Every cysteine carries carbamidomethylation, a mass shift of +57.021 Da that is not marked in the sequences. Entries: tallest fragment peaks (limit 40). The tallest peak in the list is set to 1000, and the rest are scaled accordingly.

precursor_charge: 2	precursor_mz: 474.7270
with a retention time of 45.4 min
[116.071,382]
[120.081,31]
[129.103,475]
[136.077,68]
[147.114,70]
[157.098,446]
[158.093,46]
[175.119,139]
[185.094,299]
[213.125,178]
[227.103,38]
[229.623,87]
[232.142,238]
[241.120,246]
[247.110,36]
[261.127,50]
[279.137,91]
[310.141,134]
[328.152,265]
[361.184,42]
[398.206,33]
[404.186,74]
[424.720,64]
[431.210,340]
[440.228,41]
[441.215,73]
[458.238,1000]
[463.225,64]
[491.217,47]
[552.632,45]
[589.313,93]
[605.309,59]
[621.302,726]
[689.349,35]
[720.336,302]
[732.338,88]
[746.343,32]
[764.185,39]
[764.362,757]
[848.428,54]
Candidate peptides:
  SPE[+14.0157]YPEGR (very likely, 90%)
Modified residues: methylation on E3
Elemental formula: C41H61N11O15
Calculated mass: 947.4349 Da
Mass error: +4.8 ppm
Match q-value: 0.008
Protein: Acetyl-CoA carboxylase 1 (ACACA, Q13085)
Location: 1668-1675
Taxon: Homo sapiens
Order not fixed by the main ion series: none
Annotated peaks: 136.077: Imm-Y, 157.098: a2, 158.093: y1-NH3, 175.119: y1, 185.094: b2, 213.125: internal PE[+14.0157]-CO, 227.103: internal PE, 229.623: y4²⁺, 232.142: y2, 241.120: internal PE[+14.0157], 261.127: internal YP, 310.141: b3-H2O, 328.152: b3, 361.184: y3, 404.186: internal PE[+14.0157]Y, 431.210: y7²⁺, 440.228: y4-H2O, 441.215: y4-NH3, 458.238: y4, 463.225: a4, 491.217: b4, 621.302: y5, 746.343: y6-H2O, 764.362: y6

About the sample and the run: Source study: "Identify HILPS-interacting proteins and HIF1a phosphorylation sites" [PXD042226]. Origin (species): Homo sapiens. The sample: material: RNA pull-down eluate; treatment: bait: biotinylated sense HILPS RNA. The peptides come from proteins digested with trypsin. Spectra from Q Exactive, fragmentation method HCD.